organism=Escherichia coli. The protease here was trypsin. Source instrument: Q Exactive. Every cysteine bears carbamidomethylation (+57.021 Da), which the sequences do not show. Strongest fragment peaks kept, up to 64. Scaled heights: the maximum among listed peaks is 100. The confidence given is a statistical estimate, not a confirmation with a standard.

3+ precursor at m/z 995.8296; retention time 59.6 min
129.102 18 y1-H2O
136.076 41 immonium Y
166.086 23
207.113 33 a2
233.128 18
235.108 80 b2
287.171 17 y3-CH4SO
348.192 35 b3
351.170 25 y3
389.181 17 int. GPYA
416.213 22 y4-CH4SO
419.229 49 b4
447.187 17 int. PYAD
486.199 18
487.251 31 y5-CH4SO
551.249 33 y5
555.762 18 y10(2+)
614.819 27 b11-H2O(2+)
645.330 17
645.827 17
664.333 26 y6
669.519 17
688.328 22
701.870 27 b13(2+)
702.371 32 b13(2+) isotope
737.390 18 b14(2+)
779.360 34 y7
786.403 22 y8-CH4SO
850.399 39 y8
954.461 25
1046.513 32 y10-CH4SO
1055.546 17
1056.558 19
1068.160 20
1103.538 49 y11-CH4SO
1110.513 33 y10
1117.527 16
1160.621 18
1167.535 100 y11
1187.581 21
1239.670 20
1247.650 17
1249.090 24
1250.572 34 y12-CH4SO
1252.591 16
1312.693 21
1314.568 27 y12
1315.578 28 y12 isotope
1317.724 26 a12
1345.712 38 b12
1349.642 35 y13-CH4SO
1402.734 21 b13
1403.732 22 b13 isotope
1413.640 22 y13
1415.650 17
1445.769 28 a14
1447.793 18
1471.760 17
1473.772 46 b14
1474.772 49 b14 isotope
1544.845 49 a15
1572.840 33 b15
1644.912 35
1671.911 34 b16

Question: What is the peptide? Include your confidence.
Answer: YAIALNLERDSVGAVVM(+15.99)GPYADLAEGM(+15.99)K, probability 0.99